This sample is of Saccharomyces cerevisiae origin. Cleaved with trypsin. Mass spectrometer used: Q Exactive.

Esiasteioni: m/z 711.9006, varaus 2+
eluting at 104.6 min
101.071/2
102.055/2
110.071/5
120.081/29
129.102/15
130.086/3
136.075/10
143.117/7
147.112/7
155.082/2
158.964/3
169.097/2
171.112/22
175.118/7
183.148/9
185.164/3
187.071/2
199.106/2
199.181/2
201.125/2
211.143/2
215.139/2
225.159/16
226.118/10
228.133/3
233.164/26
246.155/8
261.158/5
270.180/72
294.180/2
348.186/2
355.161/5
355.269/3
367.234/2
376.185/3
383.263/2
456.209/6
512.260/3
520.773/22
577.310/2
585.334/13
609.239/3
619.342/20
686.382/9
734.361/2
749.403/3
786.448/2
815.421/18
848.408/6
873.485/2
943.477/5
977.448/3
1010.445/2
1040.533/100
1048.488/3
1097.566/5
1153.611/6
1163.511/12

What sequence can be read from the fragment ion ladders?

Precursor m/z = 711.9006, charge = 2+, neutral mass = 1421.787 Da.

Start at 19.018 (water plus a proton) and follow the y series from the C-terminus:
y1 175.118: +156.100 = R
y2 246.155: +71.037 = A
y? 585.334: +339.179 = a stretch of undetermined residues
y? 686.382: +101.048 = T
y? 815.421: +129.039 = E
y? 943.477: +128.056 = Q
y? 1040.533: +97.056 = P
y? 1153.611: +113.078 = L/I
End of the y ladder to MH+: 269.18 = maybe L/I + R; order not shown

For the b series, read from the N-terminus and start from a proton (1.007):
b2 171.112: +170.105 = maybe A + V, or G + L/I; order not shown
b3 270.180: +99.068 = V
b4 383.263: +113.083 = L/I

These singly charged ions give only part of the sequence: <170.105>VLPQET<339.179>AR. Leu and Ile weigh the same, so both are written L.

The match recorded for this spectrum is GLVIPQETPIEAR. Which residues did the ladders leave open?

GL accounts for the 170.105 gap (calc. 170.106).
PIE accounts for the 339.179 gap (calc. 339.179).
The peptide's calculated mass is 1421.788 Da.

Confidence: 99%
Annotation: 101.07 imm. Q | 102.06 imm. E | 143.12 a2 | 171.11 b2 | 175.12 y1 | 183.15 internal-IP-28 | 199.11 internal-TP | 211.14 internal-IP | 226.12 internal-PQ | 246.16 y2 | 270.18 b3 | 355.16 internal-PQE | 355.27 a4 | 383.26 b4 | 456.21 internal-PQET | 512.26 y9-17^2 | 520.77 y9^2 | 577.31 y10^2 | 585.33 y5 | 686.38 y6 | 815.42 y7 | 943.48 y8 | 1040.53 y9 | 1153.61 y10
Probable second peptide in the scan: FLDAENDPEVFK [z=2] - 147.11 y1 | 261.16 b2 | 294.18 y2 | 376.19 b3 | 619.34 y5 | 848.41 y7 | 977.45 y8 | 1048.49 y9 | 1163.51 y10